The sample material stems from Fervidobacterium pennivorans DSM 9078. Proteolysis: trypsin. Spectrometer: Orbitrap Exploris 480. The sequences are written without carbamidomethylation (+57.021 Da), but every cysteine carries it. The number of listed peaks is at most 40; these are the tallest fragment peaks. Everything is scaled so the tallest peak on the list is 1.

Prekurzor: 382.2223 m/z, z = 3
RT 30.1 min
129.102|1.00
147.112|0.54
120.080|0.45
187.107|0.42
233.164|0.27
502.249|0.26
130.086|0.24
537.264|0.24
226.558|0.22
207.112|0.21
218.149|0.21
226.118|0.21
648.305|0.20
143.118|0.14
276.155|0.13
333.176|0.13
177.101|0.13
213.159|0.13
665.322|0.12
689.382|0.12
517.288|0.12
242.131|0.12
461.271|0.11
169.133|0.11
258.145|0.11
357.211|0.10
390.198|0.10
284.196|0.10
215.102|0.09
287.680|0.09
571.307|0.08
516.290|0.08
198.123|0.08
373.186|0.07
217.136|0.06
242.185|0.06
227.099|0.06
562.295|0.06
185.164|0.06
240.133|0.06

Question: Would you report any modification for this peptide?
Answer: No modification to report.

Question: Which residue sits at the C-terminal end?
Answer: K, lysine.

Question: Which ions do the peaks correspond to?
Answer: 147.112 -> y1; 218.149 -> y2; 333.176 -> y3; 461.271 -> y4; 287.680 -> y5^2+; 689.382 -> y6; 215.102 -> b2; 571.307 -> b5; 129.102 -> y1-H2O; 130.086 -> y1-NH3; 187.107 -> a2; 357.211 -> int. LKD

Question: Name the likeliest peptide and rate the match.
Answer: DVLKDIKDAK, 99%

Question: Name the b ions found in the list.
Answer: b2 and b5.